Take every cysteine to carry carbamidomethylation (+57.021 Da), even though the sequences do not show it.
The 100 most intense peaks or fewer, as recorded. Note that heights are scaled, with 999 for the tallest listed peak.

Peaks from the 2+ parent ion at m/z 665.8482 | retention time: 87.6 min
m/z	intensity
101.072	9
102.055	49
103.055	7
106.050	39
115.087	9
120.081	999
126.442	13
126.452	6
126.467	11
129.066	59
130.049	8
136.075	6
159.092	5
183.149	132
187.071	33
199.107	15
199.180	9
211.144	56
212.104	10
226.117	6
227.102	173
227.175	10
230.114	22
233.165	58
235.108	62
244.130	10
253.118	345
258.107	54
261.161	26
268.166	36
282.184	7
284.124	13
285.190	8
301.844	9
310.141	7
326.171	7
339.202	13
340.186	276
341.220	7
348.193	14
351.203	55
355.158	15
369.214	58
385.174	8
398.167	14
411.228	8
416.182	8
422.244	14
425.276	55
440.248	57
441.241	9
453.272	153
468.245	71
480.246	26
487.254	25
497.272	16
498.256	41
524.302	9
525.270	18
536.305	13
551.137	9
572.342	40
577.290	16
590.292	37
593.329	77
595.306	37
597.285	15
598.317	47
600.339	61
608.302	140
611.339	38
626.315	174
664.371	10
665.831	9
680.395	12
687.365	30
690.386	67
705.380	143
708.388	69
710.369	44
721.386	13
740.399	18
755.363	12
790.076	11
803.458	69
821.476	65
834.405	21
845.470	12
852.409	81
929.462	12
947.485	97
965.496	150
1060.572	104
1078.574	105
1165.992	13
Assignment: AGEPIGTPELLFS
Confidence in the match: 99%
Elemental formula: C61H95N13O20
Matched intensity: 79%
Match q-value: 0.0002
From protein: methionine--tRNA ligase (SMACR_05195, A0A8S8ZUZ7)
Taxon: Sordaria macrospora
Measured neutral mass: 1329.682 Da
Specificity: one end was not made by the enzyme
Order taken from the database: A1-G2, P8-E9
Fragment ions:
a2: 101.072
imm E: 102.055
y1: 106.050
imm F: 120.081
b2: 129.066
int. PI-CO: 183.149
int. GE: 187.071
int. TP: 199.107
int. LL-CO: 199.180
int. PI: 211.144
int. EP: 227.102
int. LL: 227.175
a3: 230.114
int. LF-CO: 233.165
y2-H2O: 235.108
y2: 253.118
b3: 258.107
int. LF: 261.161
int. PIG: 268.166
int. GEP: 284.124
int. EPI: 340.186
y3-H2O: 348.193
b4: 355.158
int. PIGT: 369.214
int. GTPE: 385.174
a5: 440.248
int. PELL: 453.272
b5: 468.245
a6: 497.272
b6: 525.270
int. PIGTPE: 595.306
a7: 598.317
int. PELLF: 600.339
b7-H2O: 608.302
b7: 626.315
y6-H2O: 687.365
y6: 705.380
b9-H2O: 834.405
b9: 852.409
b10-H2O: 947.485
b10: 965.496
b11-H2O: 1060.572
b11: 1078.574

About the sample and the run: The sample was obtained from Sordaria macrospora. Conditions of this sample: strain: R19027 (wild type); genotype: wild type; genome: PRJNA391581; material: mycelium; time: 7 days; medium: BMM liquid medium; method: trypsin digestion, pH 8. Peptides were produced with trypsin as the protease.